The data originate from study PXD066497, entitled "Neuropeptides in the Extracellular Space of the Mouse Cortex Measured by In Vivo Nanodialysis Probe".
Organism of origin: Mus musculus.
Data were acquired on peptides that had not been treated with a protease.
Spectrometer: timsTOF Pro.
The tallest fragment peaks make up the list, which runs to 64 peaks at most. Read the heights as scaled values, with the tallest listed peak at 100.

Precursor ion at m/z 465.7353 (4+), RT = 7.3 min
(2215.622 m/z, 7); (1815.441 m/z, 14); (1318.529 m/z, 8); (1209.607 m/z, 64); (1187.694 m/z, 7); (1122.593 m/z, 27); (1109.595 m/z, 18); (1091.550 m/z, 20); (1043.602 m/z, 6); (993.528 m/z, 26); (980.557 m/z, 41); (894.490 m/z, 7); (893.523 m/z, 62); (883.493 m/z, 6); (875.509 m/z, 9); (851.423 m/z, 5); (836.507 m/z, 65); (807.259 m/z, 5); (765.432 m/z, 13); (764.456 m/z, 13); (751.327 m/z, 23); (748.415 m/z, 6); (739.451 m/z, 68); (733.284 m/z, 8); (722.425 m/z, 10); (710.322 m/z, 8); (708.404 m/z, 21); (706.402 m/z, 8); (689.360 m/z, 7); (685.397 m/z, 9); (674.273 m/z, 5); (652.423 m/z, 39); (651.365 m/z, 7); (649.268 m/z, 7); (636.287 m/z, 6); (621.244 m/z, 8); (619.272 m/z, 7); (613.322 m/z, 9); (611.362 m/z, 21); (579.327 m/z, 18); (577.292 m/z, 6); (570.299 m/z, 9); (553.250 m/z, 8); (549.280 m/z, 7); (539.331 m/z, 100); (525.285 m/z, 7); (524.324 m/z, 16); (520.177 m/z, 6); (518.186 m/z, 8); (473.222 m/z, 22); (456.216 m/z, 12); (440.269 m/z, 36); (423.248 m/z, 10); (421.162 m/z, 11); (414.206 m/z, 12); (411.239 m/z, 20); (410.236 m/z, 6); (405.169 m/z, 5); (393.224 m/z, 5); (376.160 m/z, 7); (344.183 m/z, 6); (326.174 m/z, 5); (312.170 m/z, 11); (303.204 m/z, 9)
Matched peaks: 440.269 (y3); 539.331 (y4); 652.423 (y5); 739.451 (y6); 836.507 (y7); 893.523 (y8); 980.557 (y9); 1109.595 (y10); 344.183 (b3); 473.222 (b4); 636.287 (b5); 751.327 (b6); 376.160 (b6^2+); 423.248 (y3-NH3); 722.425 (y6-NH3); 410.236 (y7-NH3^2+); 875.509 (y8-H2O); 326.174 (b3-H2O); 456.216 (b4-NH3); 619.272 (b5-NH3)
Proposed sequence: SKQEYDESGPSIVHRK, confident
Elemental formula: C79H126N24O28; Theoretical neutral mass: 1858.9173 Da; Precursor mass error: -2.8 ppm; Bonds covered: 11 of 15; Neutral mass: 1858.912 Da